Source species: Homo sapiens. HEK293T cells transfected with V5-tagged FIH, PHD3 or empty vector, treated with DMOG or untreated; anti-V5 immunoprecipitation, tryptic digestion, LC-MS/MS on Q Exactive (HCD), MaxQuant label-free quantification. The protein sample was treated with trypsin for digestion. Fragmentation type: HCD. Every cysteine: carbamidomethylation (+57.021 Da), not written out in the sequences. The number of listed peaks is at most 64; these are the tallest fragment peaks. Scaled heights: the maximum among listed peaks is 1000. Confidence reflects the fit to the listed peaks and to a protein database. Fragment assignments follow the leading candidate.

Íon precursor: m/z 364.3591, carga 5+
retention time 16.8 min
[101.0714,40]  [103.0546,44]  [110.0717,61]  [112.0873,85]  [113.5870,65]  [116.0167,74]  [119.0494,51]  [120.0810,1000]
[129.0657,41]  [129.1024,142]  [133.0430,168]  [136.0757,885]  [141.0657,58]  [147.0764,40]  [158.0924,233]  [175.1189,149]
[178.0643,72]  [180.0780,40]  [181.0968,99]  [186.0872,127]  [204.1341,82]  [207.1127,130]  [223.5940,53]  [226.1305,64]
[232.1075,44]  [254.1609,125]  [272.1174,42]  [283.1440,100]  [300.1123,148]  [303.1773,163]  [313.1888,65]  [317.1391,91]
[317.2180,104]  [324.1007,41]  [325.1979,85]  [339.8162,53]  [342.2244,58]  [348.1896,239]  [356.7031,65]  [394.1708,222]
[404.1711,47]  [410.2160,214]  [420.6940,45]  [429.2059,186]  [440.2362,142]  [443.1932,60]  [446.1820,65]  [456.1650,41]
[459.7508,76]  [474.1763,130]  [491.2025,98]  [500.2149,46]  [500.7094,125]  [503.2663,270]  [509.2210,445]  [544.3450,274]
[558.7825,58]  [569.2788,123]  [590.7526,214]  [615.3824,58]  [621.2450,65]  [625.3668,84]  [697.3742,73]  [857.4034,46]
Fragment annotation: y1 at 175.12, y2 at 303.18, y3 at 440.24, y4 at 569.28, y5 at 697.37, y6 at 857.40, y6^2 at 429.21, y7^2 at 509.22, y7^3 at 339.82, y8^2 at 590.75, y8^3 at 394.17, y9^3 at 443.19, b2 at 317.14, b3 at 404.17, b4 at 491.20, y1-17 at 158.09, y6-17^2 at 420.69, y7-18^2 at 500.21, y7-17^2 at 500.71, b2-17 at 300.11, b4-17 at 474.18, b5-17 at 621.25, a1 at 133.04, internal-YC at 324.10, Imm-Q at 101.07, Imm-H at 110.07, Imm-R-17 at 112.09, Imm-F at 120.08, Imm-Y at 136.08
Suggested sequence: CRSSFYCCKEHQR (secure)
Monoisotopic mass: 1816.7556 Da
Error: +1.9 ppm
Explained intensity: 61%
Backbone bonds with an ion: 11 of 12
Taxon: Homo sapiens
Stretches of unproven order: C1-R2